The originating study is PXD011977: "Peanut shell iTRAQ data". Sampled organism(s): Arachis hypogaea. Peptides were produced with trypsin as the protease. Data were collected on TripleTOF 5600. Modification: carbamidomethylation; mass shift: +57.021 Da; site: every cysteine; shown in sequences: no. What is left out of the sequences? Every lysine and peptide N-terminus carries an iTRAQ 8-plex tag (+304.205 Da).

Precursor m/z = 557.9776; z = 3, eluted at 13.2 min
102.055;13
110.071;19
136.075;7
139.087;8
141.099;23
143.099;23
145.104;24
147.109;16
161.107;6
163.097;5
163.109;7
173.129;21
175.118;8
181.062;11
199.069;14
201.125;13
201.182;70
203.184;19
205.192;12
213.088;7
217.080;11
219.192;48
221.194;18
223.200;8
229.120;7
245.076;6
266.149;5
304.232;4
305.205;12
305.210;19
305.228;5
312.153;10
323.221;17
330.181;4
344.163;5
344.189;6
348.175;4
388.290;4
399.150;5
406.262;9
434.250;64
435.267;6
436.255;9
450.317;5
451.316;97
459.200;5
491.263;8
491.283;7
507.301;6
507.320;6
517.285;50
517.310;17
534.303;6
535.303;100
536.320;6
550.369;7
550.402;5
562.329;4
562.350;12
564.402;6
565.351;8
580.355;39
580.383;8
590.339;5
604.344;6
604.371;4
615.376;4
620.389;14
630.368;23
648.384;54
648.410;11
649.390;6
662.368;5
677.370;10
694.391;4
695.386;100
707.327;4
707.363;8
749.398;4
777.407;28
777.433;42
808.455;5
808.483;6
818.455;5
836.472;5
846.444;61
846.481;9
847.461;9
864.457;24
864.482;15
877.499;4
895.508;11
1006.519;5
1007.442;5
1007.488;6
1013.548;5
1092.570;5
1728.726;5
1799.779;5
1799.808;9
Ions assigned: y1 (451.316) | y2 (580.355) | y3 (695.386) | y4 (808.483) | y5 (895.508) | b1 (434.250) | b2 (535.303) | b3 (648.384) | b4 (777.433) | b5 (864.457) | b7 (1092.570) | y2-H2O (562.350) | y3-H2O (677.370) | y5-H2O (877.499) | y6-H2O (1006.519) | b2-H2O (517.285) | b3-H2O (630.368) | b5-H2O (846.444) | a1 (406.262) | a2 (507.301) | a3 (620.389) | int SI-CO (173.129) | int SI (201.125) | int ES (217.080) | int DE (245.076) | imm. E (102.055) | whole tag (305.210) | b3 iso1 (649.390)
Call: ETIESIDEK (confidence 0.99)
Modifications: only the fixed ones
Theoretical neutral mass: 1670.9188 Da
Precursor error: -4.7 ppm
Share of listed intensity explained: 54%